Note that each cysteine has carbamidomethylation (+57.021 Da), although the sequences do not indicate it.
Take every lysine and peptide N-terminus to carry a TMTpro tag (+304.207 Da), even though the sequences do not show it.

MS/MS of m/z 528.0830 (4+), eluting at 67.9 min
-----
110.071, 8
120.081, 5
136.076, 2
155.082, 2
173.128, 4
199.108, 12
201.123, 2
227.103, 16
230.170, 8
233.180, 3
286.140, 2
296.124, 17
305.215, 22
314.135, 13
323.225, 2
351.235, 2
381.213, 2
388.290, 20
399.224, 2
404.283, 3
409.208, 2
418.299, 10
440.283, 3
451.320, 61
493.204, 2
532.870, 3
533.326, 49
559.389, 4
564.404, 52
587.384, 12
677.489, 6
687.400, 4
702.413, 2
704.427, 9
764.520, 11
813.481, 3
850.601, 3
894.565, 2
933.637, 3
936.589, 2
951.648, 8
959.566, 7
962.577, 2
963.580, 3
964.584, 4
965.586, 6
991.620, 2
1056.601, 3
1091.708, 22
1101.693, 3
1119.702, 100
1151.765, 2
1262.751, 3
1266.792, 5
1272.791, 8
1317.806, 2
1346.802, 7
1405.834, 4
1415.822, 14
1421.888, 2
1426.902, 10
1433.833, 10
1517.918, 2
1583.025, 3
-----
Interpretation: LDPGKPESILK (almost certain)
Modified residues: only the fixed ones
Matched intensity: 68%
Bonds covered: 8 of 10
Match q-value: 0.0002
Source protein: LRP chaperone MESD (Mesd, Q5U2R7)
Position in protein: 87-97
Protein's organism: Rattus norvegicus
Observed mass: 2108.303 Da
Fragment matches:
b5	1119.702
y1	451.320
y2	564.404
b2	533.326
a5	1091.708
intact tag	305.215
PES-H2O internal	296.124
PE internal	227.103
PES internal	314.135
PGK internal	587.384
PE-CO internal	199.108
y4	764.520
b1	418.299
y3	677.489
b4	687.400
SI-CO internal	173.128
b5-H2O	1101.693
PGKPE internal	813.481
SI internal	201.123
DPGK internal	702.413
PG internal	155.082

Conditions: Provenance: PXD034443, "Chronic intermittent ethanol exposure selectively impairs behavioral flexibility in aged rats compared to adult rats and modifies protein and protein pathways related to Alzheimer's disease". Sample source (organism): Rattus norvegicus. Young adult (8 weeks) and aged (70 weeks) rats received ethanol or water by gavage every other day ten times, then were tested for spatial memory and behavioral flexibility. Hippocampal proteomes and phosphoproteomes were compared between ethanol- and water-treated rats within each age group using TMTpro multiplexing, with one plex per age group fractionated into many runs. Conditions of this sample: material: hippocampus; time: young adult (8 weeks old at start); tmt mix: ethanol gavage and water gavage rats; fraction: 10. Proteolytic enzyme: trypsin. Acquisition was done on Q Exactive HF.